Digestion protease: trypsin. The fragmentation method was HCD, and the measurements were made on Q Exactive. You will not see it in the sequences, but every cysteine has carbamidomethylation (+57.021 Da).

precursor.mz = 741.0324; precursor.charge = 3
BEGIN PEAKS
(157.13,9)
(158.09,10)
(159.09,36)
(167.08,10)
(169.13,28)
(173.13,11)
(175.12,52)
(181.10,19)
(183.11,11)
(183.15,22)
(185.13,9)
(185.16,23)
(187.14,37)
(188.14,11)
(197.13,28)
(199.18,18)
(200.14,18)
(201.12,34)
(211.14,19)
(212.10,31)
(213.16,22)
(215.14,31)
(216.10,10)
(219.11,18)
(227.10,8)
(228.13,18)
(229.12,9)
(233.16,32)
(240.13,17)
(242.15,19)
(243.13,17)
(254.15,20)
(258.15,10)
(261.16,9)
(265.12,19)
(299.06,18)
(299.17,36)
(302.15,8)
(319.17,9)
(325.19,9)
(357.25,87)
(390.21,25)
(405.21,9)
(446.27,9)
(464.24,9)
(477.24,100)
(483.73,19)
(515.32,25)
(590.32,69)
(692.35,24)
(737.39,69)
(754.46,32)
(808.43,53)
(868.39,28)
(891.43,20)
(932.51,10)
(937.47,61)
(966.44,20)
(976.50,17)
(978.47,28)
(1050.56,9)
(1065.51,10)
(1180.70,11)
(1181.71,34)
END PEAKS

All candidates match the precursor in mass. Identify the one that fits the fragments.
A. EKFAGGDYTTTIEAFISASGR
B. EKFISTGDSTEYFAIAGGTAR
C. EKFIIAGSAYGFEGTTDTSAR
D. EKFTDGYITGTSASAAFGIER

A, namely EKFAGGDYTTTIEAFISASGR. Count of matched b and y ions: 12 for A, 3 for B, 3 for C and 3 for D.

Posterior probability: 0.99
Assigned peaks: 477.24 [y5], 590.32 [y6], 737.39 [y7], 937.47 [y9], 808.43 [y8], 175.12 [y1], 868.39 [b8], 390.21 [y4], 240.13 [b2-H2O], 158.09 [y1-NH3], 258.15 [b2], 216.10 [int(ASG)], 319.17 [y3], 1050.56 [y10], 405.21 [b3], 302.15 [y3-NH3]